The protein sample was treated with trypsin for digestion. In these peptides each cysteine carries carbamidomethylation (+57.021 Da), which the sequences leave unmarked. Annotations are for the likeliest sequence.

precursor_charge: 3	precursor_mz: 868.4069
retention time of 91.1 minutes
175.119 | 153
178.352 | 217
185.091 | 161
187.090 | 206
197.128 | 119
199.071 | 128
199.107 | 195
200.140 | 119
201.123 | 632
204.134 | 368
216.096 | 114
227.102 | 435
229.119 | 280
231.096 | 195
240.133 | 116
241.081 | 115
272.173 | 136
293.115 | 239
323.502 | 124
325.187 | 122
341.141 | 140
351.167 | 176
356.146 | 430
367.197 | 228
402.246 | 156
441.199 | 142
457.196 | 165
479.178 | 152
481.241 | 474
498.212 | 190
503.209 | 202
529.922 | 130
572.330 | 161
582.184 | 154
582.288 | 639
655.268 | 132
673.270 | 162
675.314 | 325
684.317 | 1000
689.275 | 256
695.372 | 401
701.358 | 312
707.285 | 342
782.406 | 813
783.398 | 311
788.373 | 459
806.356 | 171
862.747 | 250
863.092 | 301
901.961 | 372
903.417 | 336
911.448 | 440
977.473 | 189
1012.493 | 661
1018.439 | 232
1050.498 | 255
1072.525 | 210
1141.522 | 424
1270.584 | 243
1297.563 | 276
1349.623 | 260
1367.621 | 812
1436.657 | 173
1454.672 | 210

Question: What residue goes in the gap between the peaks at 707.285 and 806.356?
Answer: The peaks are 99.071 apart, matching valine (V) with residue mass 99.068.

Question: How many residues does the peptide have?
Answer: Residue count: 24.

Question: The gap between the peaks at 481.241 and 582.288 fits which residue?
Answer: Gap 101.047: threonine (T), residue mass 101.048.

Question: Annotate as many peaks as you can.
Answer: 204.134 y2 | 367.197 y3 | 481.241 y5 | 582.288 y6 | 695.372 y7 | 782.406 y8 | 911.448 y9 | 1012.493 y10 | 1141.522 y11 | 1270.584 y12 | 1367.621 y13 | 684.317 y13++ | 1454.672 y14 | 229.119 b2 | 707.285 b6 | 806.356 b7 | 1349.623 y13-H2O | 675.314 y13-H2O++ | 1436.657 y14-H2O | 503.209 b4-H2O | 689.275 b6-H2O | 1018.439 b9-H2O | 201.123 a2 | 185.091 int. SP | 199.107 int. PE-CO | 216.096 int. TGG | 227.102 int. PE | 231.096 int. TE | 293.115 int. YE | 356.146 int. PEE | 457.196 int. PEET | 479.178 int. YEGE | 673.270 int. PEETES

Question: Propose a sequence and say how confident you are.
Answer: EVYEGEVTELSPEETESLTGGYGK
Probability: 0.90

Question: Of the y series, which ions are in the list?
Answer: y2, y3, y5, y6, y7, y8, y9, y10, y11, y12, y13 and y14.

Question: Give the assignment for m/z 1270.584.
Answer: That peak, m/z 1270.584, is y12: the last 12 residues (EETESLTGGYGK), charge 1+.

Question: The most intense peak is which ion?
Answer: That's y13++ at m/z 684.317, in other words the last 13 residues (PEETESLTGGYGK), charge 2+.